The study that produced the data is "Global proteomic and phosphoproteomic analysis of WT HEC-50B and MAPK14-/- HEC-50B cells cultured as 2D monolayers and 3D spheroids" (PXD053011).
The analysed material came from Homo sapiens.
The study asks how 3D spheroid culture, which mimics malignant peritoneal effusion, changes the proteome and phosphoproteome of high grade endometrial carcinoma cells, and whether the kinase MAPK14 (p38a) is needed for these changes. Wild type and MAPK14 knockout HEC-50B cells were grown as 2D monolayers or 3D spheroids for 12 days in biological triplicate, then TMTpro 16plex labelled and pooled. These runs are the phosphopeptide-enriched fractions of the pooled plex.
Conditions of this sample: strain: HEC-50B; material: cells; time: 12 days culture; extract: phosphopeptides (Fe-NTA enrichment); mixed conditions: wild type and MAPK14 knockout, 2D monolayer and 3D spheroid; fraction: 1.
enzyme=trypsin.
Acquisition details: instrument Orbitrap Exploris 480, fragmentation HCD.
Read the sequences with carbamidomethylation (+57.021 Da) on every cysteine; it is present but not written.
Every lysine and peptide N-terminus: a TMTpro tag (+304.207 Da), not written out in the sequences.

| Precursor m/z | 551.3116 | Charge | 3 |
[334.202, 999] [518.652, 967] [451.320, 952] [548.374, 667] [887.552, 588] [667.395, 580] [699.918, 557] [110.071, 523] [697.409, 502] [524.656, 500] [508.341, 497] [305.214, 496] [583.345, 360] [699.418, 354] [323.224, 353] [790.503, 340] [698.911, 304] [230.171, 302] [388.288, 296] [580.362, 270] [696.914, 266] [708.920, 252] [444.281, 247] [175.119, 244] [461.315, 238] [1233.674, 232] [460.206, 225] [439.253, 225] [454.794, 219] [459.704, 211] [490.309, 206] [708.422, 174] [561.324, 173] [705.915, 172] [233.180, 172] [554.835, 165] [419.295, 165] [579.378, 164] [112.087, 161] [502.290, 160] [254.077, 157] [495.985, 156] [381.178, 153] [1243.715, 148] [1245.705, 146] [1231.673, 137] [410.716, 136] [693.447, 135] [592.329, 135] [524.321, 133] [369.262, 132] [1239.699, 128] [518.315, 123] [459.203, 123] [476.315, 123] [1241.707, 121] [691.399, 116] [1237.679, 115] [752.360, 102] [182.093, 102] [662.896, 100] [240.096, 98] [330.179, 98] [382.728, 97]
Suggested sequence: RHS[+79.9663]PPIEK
Estimated probability: 99%
Modifications: phosphorylation on S3
Theoretical neutral mass: 1650.9104 Da
Protein: mRNA-decapping enzyme 1B (DCP1B, Q8IZD4)
Location: 281-288
Measured neutral mass: 1650.913 Da
Order not shown by the fragments: H2-S3
What each peak is:
[334.202, 999] [b3-98^2] [518.652, 967] [parent-98^3] [451.320, 952] [y1] [548.374, 667] [?] [887.552, 588] [y5] [667.395, 580] [b3-98] [699.918, 557] [?] [110.071, 523] [immonium H] [697.409, 502] [?] [524.656, 500] [?] [508.341, 497] [?] [305.214, 496] [whole tag] [583.345, 360] [?] [699.418, 354] [?] [323.224, 353] [?] [790.503, 340] [y4] [698.911, 304] [?] [230.171, 302] [?] [388.288, 296] [?] [580.362, 270] [y2] [696.914, 266] [?] [708.920, 252] [?] [444.281, 247] [y5^2] [175.119, 244] [?] [461.315, 238] [b1] [1233.674, 232] [?] [460.206, 225] [?] [439.253, 225] [?] [454.794, 219] [?] [459.704, 211] [?] [490.309, 206] [?] [708.422, 174] [?] [561.324, 173] [?] [705.915, 172] [?] [233.180, 172] [?] [554.835, 165] [?] [419.295, 165] [?] [579.378, 164] [?] [112.087, 161] [immonium R-17] [502.290, 160] [?] [254.077, 157] [?] [495.985, 156] [?] [381.178, 153] [?] [1243.715, 148] [?] [1245.705, 146] [?] [1231.673, 137] [?] [410.716, 136] [?] [693.447, 135] [y3] [592.329, 135] [?] [524.321, 133] [?] [369.262, 132] [?] [1239.699, 128] [?] [518.315, 123] [?] [459.203, 123] [?] [476.315, 123] [?] [1241.707, 121] [?] [691.399, 116] [?] [1237.679, 115] [?] [752.360, 102] [?] [182.093, 102] [?] [662.896, 100] [?] [240.096, 98] [?] [330.179, 98] [?] [382.728, 97] [b4-98^2]